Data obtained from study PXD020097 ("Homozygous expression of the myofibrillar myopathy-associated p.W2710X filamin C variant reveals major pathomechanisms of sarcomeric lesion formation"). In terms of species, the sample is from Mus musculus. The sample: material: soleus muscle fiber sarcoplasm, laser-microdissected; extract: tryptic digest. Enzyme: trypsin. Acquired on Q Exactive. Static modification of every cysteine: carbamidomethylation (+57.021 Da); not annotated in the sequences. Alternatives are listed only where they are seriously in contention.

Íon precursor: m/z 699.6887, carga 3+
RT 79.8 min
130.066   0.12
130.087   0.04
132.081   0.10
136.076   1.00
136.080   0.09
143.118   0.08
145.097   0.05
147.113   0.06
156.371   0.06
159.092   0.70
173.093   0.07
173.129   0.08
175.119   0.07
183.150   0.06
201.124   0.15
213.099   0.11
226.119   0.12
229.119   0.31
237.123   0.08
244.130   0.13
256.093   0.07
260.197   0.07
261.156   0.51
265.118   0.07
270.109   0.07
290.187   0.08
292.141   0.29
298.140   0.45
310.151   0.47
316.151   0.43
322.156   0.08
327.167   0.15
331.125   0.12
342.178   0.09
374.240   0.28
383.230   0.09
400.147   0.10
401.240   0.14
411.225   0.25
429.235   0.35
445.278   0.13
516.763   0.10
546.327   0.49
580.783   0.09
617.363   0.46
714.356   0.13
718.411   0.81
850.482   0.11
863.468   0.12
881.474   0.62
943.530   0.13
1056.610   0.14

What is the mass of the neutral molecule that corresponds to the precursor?
Using (m/z − 1.00728) × 3, the mass is 2096.044 Da.

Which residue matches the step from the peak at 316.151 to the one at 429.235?
The distance between the peaks is 113.084, which fits the residue mass of leucine or isoleucine (L/I), 113.084.

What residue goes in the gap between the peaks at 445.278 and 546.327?
Gap 101.049: threonine (T), residue mass 101.048.

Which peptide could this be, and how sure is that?
IDSIISQDSAWYTATAINK
Certainty: confident, 99%
Could also be: nothing close

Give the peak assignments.
147.113: y(1); 261.156: y(2); 374.240: y(3); 445.278: y(4); 546.327: y(5); 617.363: y(6); 718.411: y(7); 881.474: y(8); 229.119: b(2); 316.151: b(3); 429.235: b(4); 130.087: y(1)-NH3; 244.130: y(2)-NH3; 863.468: y(8)-H2O; 298.140: b(3)-H2O; 411.225: b(4)-H2O; 201.124: a(2); 401.240: a(4); 145.097: internal-TA-CO; 173.093: internal-TA; 237.123: internal-YT-CO; 265.118: internal-YT; 331.125: internal-SQD; 136.076: Imm-Y; 159.092: Imm-W

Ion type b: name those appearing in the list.
b2, b3 and b4.

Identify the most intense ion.
The ion Imm-Y accounts for m/z 136.076: the immonium ion of tyrosine.

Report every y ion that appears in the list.
y1, y2, y3, y4, y5, y6, y7 and y8.

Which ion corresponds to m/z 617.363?
At m/z 617.363: y(6), corresponding to the last 6 residues (ATAINK), charge 1+.